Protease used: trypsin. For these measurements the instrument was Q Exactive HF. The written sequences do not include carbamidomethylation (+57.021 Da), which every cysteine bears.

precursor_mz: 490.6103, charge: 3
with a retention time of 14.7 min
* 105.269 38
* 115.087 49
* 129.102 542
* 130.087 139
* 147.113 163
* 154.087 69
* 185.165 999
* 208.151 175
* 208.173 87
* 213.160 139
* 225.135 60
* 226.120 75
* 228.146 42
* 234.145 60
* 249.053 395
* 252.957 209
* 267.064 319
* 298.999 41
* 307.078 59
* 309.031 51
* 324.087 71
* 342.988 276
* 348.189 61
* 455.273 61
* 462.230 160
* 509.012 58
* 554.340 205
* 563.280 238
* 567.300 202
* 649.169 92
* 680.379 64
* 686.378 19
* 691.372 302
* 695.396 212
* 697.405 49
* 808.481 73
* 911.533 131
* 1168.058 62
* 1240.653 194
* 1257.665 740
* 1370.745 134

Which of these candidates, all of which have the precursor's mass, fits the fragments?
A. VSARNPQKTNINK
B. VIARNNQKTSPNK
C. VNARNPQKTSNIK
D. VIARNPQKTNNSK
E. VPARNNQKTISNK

Best fit: D
Per candidate, the matched b and y ions number 2 for A, 5 for B, 2 for C, 10 for D and 3 for E.

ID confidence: firm, 99%
Matched peaks:
| m/z | ion |
|---|---|
| 147.113 | y1 |
| 234.145 | y2 |
| 348.189 | y3 |
| 462.230 | y4 |
| 563.280 | y5 |
| 691.372 | y6 |
| 1257.665 | y11 |
| 1370.745 | y12 |
| 213.160 | b2 |
| 554.340 | b5 |
| 129.102 | y1-H2O |
| 130.087 | y1-NH3 |
| 185.165 | a2 |
| 226.120 | PQ internal |
| 228.146 | AR internal |
| 455.273 | IARN internal |